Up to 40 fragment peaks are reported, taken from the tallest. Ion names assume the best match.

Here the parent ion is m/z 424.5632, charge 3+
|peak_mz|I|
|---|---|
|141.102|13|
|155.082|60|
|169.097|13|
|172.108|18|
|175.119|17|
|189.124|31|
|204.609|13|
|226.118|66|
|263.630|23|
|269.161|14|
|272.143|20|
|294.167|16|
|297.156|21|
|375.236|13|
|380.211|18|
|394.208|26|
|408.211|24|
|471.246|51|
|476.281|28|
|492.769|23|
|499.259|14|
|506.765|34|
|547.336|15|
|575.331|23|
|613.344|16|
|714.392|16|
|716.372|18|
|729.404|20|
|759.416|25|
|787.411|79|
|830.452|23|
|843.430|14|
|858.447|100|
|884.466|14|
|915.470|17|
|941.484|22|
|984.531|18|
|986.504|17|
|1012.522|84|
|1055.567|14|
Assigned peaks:
a2+	141.102
b2+	169.097
y2+	189.124
internal-APG	226.118
internal-APGA	297.156
b7++	394.208
b10++	506.765
internal-PDTRFV	716.372
a7+	759.416
b7+	787.411
a8+	830.452
b8+	858.447
a10+	984.531
b10+	1012.522
Peptide: APDTRFVAPGALG
Confidence in the match: strong
Close rivals: none close
Modifications: none; Theoretical neutral mass: 1270.6670 Da; Error: +0.6 ppm; Bond coverage: 5 of 12; Protein: E3 ubiquitin-protein ligase RNF149 (Rnf149, Q3U2C5); Residues: 89-101; Species: Mus musculus; Observed mass: 1270.668 Da; Residues whose order the peaks leave open: A1-P2, D3-V7, P9-G10, L12-G13

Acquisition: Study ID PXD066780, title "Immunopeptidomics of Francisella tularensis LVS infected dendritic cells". The study identifies MHC class II peptides from Francisella tularensis presented by mouse bone marrow-derived dendritic cells infected with the LVS strain or its dsbA deletion mutant, with lipopolysaccharide-stimulated uninfected cells as controls. It also compares the proteomes of in vitro cultured LVS and LVS dsbA mutant bacteria by label-free quantitation. The experiment did not involve protease digestion of the sample. What were the spectra measured on? Q Exactive.